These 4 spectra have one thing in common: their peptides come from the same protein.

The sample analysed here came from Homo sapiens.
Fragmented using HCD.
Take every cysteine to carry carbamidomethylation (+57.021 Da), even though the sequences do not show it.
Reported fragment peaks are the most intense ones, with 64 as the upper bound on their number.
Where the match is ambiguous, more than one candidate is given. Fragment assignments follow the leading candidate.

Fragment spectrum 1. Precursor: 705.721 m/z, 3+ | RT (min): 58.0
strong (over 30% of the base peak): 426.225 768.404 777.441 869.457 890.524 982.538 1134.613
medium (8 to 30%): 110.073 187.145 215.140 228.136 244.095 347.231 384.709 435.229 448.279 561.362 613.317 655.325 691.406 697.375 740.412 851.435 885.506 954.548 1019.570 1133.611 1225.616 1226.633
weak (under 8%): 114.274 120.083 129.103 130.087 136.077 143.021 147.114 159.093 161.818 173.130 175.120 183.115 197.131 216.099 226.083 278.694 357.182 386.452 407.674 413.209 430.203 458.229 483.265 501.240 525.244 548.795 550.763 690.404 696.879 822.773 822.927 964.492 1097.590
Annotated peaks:
y1: 147.11
y3: 347.23
y4: 448.28
y5: 561.36
y6: 690.40
y7: 777.44
y8: 890.52
y9: 1019.57
y10: 1133.61
b4: 430.20
b6: 655.33
b7: 768.40
b7 2+: 384.71
b8: 869.46
b8 2+: 435.23
b9: 982.54
b10 2+: 548.80
b11: 1225.62
b11 2+: 613.32
y1-H2O: 129.10
y1-NH3: 130.09
b8-H2O: 851.44
b8-H2O 2+: 426.23
b9-NH3 2+: 483.27
a7: 740.41
a9: 954.55
IT-CO internal: 187.15
IT-H2O internal: 197.13
IT internal: 215.14
NE-CO internal: 216.10
NE-H2O internal: 226.08
IN internal: 228.14
NE internal: 244.10
TINE internal: 458.23
y10 isotope: 1134.61
Proposed sequence: SGERPQITINEISEITSIK - near certain

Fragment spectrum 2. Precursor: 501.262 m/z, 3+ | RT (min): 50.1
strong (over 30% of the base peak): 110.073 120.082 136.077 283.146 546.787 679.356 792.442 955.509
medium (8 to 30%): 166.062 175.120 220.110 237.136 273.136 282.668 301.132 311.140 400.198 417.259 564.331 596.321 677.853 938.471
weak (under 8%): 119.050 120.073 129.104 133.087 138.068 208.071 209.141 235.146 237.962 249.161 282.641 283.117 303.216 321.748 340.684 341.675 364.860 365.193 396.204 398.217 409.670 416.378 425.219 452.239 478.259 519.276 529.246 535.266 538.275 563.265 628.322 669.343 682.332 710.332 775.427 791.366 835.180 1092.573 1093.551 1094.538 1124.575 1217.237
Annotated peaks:
y1: 175.12
y2: 303.22
y3: 417.26
y4: 564.33
y4 2+: 282.67
y5: 679.36
y6: 792.44
y7: 955.51
y7 2+: 478.26
y8: 1092.57
y8 2+: 546.79
y8 3+: 364.86
y9 2+: 596.32
y10 2+: 677.85
y10 3+: 452.24
b2: 311.14
b5: 710.33
y7-NH3: 938.47
y8-NH3 2+: 538.28
y10-NH3 2+: 669.34
a2: 283.15
VH-CO internal: 209.14
VH internal: 237.14
HY-CO internal: 273.14
HY internal: 301.13
YVH internal: 400.20
HYID internal: 529.25
YVHY internal: 563.27
immonium H: 110.07
immonium F: 120.08
immonium Y: 136.08
Proposed sequence: FYVHYIDFNKR - near certain

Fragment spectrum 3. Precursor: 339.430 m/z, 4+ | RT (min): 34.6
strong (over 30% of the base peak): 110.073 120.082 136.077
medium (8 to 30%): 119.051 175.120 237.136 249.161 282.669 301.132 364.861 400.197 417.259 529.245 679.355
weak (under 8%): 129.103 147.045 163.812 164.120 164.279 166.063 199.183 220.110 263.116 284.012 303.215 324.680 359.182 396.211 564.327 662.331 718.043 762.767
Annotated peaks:
y1: 175.12
y2: 303.22
y3: 417.26
y4: 564.33
y4 2+: 282.67
y5: 679.36
y8 3+: 364.86
b3: 400.20
y5-NH3: 662.33
VH internal: 237.14
HY internal: 301.13
HYID internal: 529.25
immonium H: 110.07
immonium F: 120.08
immonium Y: 136.08
Proposed sequence: YVHYIDFNKR - near certain

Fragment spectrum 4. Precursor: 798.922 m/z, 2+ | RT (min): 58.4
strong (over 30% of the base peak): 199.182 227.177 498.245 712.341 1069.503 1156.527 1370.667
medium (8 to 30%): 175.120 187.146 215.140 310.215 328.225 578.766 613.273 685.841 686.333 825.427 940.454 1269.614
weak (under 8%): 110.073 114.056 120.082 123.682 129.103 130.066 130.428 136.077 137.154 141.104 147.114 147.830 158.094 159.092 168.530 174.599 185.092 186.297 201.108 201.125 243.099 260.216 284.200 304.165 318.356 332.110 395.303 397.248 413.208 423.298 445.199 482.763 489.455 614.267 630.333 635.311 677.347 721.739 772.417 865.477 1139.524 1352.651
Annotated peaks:
y1: 175.12
y2: 304.17
y4: 498.25
y5: 613.27
y6: 712.34
y7: 825.43
y8: 940.45
y9: 1069.50
y10: 1156.53
y10 2+: 578.77
y11: 1269.61
y11 2+: 635.31
y12: 1370.67
y12 2+: 685.84
b2: 227.18
b3: 328.23
b7: 772.42
y1-NH3: 158.09
y12-H2O: 1352.65
b3-H2O: 310.22
b4-H2O: 423.30
a2: 199.18
LT-CO internal: 187.15
LS internal: 201.13
LT internal: 215.14
SED internal: 332.11
LSED internal: 445.20
immonium H: 110.07
Proposed sequence: ILTLSEDIVDGHER - near certain

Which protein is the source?
Histone acetyltransferase KAT5 (KAT5, Q92993).

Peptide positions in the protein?
FYVHYIDFNKR (43-53), YVHYIDFNKR (44-53), SGERPQITINEISEITSIK (433-451), ILTLSEDIVDGHER (473-486).

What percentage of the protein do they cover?
Out of 513 residues, 44; that is 9%.